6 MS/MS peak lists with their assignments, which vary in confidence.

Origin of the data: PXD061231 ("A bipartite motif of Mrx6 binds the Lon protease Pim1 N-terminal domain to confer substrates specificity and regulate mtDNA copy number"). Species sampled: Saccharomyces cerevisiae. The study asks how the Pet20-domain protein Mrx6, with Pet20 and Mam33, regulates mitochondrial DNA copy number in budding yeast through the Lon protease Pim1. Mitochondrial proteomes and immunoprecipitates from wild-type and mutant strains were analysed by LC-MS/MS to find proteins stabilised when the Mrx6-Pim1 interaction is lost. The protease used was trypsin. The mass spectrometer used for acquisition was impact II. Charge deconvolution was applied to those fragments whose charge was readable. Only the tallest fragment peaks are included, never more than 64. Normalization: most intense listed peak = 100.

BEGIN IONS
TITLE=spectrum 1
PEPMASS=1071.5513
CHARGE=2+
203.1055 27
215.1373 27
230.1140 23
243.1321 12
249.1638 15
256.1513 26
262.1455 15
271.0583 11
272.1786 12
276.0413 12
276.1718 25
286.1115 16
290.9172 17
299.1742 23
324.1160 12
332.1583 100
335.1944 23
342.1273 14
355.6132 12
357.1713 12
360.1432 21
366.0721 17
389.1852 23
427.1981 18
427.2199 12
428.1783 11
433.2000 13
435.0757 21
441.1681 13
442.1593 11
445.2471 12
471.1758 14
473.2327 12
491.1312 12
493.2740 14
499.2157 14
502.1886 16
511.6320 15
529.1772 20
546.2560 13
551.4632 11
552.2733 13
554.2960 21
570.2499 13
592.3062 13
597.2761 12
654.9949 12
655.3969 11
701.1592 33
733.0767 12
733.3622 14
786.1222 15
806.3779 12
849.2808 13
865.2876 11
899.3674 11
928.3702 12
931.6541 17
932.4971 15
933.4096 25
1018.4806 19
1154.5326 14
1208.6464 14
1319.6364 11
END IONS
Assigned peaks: y_3+ +STK (335.1944), y_8+ (932.4971), b_5+ (592.3062), b_3-H2O+ (332.1583), b_4-H2O+ (445.2471)
Plausible peptides:
1) FTTIETEIFQLQNEISTK (weak, 50%)
2) PVDSFHESDTTPKVASIRR (very weak, 15%)
3) other (very weak, 35%)

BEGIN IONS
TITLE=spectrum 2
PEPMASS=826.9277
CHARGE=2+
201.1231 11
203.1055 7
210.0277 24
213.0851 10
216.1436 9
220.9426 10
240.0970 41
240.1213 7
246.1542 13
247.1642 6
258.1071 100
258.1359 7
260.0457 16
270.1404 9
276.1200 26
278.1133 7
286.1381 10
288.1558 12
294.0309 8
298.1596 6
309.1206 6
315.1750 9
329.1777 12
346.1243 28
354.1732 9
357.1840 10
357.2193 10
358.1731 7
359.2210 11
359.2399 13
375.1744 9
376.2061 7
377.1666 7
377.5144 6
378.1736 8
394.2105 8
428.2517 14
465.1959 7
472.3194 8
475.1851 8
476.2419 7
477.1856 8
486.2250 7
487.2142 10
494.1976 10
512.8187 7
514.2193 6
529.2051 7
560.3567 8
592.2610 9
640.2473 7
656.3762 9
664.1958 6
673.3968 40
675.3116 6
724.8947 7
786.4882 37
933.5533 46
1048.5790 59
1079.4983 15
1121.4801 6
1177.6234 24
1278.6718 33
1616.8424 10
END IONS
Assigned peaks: y_2+ +AR (246.1542), y_3+ +L (359.2399), y_4+ +I (472.3194), y_6+ +NS (673.3968), y_7+ +I (786.4882), y_8+ +F (933.5533), y_9+ +D (1048.5790), y_10+ +E (1177.6234), y_11+ +T (1278.6718), b_3+ +STS (276.1200), b_5+ +VT (476.2419), y_6-NH3+ (656.3762), b_3-H2O+ (258.1071), b_4-H2O+ (357.1840), internal-VT (201.1231), internal-TSV (288.1558), internal-TED (346.1243), internal-INSI (428.2517)
Plausible peptides:
1) STSVTEDFINSILAR (very strong, 99%)

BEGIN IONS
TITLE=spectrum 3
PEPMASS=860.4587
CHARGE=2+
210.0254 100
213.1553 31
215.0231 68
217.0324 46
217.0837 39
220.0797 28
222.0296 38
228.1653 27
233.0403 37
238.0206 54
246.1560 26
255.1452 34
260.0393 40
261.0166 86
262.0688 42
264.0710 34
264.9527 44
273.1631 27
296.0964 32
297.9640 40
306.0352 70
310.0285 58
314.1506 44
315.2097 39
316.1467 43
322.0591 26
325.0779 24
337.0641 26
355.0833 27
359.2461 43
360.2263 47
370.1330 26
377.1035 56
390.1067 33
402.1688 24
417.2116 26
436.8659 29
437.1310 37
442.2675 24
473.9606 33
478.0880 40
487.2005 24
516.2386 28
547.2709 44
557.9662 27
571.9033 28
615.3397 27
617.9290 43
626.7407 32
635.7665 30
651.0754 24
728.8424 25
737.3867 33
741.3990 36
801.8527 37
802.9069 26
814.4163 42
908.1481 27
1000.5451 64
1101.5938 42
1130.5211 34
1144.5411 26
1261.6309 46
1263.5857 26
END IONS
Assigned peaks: y_5+ (615.3397), y_9+ (1000.5451), y_10+ +T (1101.5938), y_11+ +C[Carbamidomethyl] (1261.6309), b_3+ +VLF (360.2263), y_2-NH3+ (255.1452)
Plausible peptides:
1) VLFVC[Carbamidomethyl]TANSLETIPR (strong, 90%)

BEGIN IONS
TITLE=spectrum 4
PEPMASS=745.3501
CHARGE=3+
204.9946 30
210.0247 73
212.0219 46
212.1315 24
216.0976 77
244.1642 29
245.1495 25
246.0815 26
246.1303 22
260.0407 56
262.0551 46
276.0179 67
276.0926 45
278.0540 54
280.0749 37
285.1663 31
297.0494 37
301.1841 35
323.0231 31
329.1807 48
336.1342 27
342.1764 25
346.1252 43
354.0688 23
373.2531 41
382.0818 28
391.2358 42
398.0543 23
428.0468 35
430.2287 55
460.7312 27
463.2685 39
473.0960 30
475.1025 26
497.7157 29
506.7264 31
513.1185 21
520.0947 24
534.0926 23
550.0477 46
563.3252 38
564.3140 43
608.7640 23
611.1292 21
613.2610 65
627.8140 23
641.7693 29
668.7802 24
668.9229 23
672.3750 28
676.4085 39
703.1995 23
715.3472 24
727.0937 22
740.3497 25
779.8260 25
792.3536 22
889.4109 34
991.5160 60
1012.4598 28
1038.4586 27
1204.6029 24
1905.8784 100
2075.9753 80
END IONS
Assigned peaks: y_3+ +LMK (391.2358), y_5+ +TA (563.3252), y_6+ +I (676.4085), y_9+ +EDA (991.5160), y_17+ (1905.8784), y_19+ +GL (2075.9753), b_3+ +SAG (216.0976), b_4+ +L (329.1807), b_15++ (779.8260), b_10-NH3++ (497.7157), b_12-H2O++ (613.2610), internal-TED (346.1252)
Plausible peptides:
1) SAGLEN[Deamidated]SHVDMTEDAITALMK (weak, 60%)
2) other (weak, 40%)

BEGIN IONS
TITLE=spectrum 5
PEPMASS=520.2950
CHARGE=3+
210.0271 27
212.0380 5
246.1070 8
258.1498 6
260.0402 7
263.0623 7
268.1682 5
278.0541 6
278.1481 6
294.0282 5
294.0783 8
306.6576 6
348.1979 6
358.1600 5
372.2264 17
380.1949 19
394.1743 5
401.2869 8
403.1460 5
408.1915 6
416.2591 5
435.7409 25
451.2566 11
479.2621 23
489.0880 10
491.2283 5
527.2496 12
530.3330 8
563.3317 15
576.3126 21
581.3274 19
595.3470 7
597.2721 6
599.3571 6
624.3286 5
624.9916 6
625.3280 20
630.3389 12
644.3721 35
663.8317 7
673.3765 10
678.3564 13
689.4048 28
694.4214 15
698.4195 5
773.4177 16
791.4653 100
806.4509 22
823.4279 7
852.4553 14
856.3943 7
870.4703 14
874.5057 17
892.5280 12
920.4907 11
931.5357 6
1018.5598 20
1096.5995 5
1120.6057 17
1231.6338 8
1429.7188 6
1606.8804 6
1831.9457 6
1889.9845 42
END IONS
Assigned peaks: y_3+ +IIR (401.2869), y_4+ +E (530.3330), y_5+ +N (644.3721), y_6+ +E (773.4177), y_7+ +P (870.4703), y_7++ (435.7409), b_3+ +IEH (380.1949), b_4+ +V (479.2621), b_5+ +P (576.3126), b_6+ +L (689.4048), y_7-H2O+ (852.4553), y_10-H2O++ (581.3274)
Plausible peptides:
1) IEHVPLPENEIIR (strong, 90%)

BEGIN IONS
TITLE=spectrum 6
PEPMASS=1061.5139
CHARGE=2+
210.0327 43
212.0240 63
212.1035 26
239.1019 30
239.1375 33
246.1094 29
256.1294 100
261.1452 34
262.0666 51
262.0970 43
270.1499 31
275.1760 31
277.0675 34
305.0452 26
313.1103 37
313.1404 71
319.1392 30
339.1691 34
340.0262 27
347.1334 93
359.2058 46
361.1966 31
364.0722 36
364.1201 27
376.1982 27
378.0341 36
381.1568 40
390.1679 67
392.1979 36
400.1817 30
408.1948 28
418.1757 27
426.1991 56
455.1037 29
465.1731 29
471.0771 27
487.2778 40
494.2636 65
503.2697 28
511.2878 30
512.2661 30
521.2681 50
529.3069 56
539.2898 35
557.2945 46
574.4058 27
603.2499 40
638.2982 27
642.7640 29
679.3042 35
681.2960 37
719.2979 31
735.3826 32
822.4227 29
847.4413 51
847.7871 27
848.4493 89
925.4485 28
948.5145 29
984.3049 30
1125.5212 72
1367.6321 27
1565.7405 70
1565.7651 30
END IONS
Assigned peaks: y_3+ +SNR (376.1982), y_7+ (847.4413), y_9+ +YD (1125.5212), y_11+ +NQ (1367.6321), y_13+ +PT (1565.7405), b_3+ +STG (246.1094), b_6+ +PTL (557.2945), b_5-H2O+ (426.1991), b_6-H2O+ (539.2898)
Plausible peptides:
1) STGPTLPTNQYDPLNFSNR (strong, 90%)